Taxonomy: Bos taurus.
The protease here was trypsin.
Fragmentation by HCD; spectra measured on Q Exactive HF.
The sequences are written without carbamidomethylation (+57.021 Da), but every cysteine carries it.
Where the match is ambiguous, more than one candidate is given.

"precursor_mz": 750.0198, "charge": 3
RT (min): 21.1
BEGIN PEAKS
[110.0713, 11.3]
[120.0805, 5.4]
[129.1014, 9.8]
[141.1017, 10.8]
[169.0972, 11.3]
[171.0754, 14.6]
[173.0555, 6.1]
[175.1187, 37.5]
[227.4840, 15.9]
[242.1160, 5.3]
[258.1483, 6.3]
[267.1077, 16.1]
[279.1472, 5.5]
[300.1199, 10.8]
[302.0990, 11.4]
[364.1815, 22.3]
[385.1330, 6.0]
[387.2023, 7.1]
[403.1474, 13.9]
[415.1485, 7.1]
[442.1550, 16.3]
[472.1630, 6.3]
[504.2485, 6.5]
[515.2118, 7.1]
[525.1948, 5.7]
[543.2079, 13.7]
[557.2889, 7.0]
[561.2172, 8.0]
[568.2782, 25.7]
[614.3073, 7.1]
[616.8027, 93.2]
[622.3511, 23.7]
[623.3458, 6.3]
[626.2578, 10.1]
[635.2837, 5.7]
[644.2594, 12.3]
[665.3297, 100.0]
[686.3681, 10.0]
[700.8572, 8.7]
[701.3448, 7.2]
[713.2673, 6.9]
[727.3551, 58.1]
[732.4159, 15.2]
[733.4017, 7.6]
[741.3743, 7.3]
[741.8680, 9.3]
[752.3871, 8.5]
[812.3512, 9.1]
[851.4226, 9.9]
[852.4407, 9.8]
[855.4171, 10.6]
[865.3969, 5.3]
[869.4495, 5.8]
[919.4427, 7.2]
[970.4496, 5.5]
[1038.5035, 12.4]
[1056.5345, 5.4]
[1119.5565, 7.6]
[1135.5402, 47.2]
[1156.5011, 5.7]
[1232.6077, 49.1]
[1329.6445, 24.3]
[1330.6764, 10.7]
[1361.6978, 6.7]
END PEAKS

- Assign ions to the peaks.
  110.0713	imm(H)
141.1017	AP-CO internal
169.0972	AP internal
173.0555	GD internal
175.1187	y1
302.0990	b3
385.1330	b4-H2O
403.1474	b4
442.1550	b5-H2O
543.2079	b6-H2O
561.2172	b6
568.2782	y11^2+
616.8027	y12^2+
622.3511	y6
644.2594	b7-H2O
665.3297	y13^2+
700.8572	y14^2+
741.3743	y15-H2O^2+
741.8680	y15-NH3^2+
852.4407	y8
1038.5035	y10
1135.5402	y11
1232.6077	y12
1329.6445	y13

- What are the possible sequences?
  1. (+42.01)-SGDTGTTSVAPPPGETEPGHGVR, secure

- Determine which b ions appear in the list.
  b3, b4 and b6.

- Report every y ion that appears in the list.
  y1, y6, y8, y10, y11, y12, y13 and y14.

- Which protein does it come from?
  Migration and invasion enhancer 1 (MIEN1, Q148C8), residues 2 to 24.

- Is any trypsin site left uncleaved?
  Missed cleavages: none.